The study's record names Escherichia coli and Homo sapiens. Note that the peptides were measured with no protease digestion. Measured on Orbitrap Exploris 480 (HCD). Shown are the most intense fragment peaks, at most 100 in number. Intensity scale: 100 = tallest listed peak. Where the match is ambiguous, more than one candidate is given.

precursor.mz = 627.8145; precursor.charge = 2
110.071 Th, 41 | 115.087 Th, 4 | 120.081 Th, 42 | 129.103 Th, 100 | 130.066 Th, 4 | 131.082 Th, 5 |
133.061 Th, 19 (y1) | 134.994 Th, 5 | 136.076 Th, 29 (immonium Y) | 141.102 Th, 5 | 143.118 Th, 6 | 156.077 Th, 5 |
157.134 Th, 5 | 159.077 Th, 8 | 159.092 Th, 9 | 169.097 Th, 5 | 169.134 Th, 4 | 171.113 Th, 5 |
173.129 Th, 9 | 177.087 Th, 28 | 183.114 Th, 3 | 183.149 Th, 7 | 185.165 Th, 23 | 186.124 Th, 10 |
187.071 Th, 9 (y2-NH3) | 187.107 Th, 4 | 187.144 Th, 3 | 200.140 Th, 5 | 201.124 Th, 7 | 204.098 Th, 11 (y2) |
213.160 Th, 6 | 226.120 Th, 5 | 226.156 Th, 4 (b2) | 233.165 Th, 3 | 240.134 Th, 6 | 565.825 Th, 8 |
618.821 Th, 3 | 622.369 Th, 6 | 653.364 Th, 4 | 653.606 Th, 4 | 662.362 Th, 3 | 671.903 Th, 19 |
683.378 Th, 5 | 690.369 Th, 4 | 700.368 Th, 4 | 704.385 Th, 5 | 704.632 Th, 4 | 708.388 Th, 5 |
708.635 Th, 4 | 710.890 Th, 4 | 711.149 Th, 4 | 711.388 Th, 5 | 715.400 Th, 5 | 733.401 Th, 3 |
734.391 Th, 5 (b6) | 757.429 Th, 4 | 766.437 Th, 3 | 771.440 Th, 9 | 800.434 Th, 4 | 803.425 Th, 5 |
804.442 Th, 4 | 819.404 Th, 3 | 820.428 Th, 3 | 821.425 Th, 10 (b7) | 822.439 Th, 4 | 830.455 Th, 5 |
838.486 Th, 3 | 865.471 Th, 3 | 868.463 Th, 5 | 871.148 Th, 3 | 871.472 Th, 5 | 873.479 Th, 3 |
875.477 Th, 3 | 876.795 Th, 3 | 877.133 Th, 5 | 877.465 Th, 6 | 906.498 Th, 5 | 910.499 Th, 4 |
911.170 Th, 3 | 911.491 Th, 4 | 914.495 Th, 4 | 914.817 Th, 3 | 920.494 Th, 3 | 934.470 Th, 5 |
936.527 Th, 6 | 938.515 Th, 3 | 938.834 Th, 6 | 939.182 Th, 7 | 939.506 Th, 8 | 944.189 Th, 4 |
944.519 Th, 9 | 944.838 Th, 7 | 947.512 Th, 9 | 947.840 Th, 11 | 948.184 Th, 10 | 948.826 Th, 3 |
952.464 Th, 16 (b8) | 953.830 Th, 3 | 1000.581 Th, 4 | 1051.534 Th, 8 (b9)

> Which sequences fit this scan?
KPYTLMSMVAN
Estimated probability: 0.99

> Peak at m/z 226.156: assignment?
m/z: 226.156 | Ion: b2 | Description: the first 2 residues (KP), charge 1+

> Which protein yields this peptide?
Proteasome subunit beta type-3 (PSMB3, P49720, Homo sapiens), residues 83 to 93.

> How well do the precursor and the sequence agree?
Compared with the calculated m/z (627.8147), the error amounts to -0.3 ppm.